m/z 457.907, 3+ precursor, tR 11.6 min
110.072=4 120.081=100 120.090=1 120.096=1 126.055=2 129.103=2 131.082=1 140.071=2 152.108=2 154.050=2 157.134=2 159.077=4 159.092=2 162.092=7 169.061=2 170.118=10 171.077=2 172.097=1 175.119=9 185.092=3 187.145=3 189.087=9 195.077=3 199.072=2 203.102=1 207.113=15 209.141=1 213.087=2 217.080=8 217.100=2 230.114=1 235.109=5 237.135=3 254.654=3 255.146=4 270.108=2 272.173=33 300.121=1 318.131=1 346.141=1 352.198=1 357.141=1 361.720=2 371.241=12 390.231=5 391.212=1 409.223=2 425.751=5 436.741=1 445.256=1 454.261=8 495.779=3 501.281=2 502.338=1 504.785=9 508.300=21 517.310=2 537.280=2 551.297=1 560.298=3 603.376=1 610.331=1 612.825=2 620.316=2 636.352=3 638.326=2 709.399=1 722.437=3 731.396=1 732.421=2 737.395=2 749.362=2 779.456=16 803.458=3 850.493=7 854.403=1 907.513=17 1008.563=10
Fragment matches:
y1: 175.12
y2: 272.17
y3: 371.24
y4: 508.30
y4(2+): 254.65
y5: 722.44
y5(2+): 361.72
y6: 779.46
y6(2+): 390.23
y7: 850.49
y7(2+): 425.75
y8: 907.51
y8(2+): 454.26
y9: 1008.56
y9(2+): 504.79
y11(2+): 612.83
b2: 235.11
y2-17: 255.15
y9-18(2+): 495.78
y10-18(2+): 560.30
b2-18: 217.10
b3-18: 346.14
a2: 207.11
internal-TG-28: 131.08
internal-TG: 159.08
internal-HV-28: 209.14
internal-TGA: 230.11
internal-HV: 237.14
internal-SET-18: 300.12
internal-SET: 318.13
internal-K(hib)H: 352.20
internal-GK(hib)H: 409.22
immonium H: 110.07
immonium F: 120.08
Putative IDs: {"FSETGAGK(hib)HVPR": 0.90}
Molecular formula: C60H94N18O19 | Calculated mass: 1370.6943 Da | Explained intensity: 75% | Bonds covered: 11 of 11 | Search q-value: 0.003 | Precursor neutral mass: 1370.699 Da | Cleavage: one end was not made by the enzyme | Order taken from the database: none

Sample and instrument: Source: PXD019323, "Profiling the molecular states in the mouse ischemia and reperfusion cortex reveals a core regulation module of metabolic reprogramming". organism=Mus musculus. Cleaved with trypsin. Setup: Q Exactive Plus, HCD.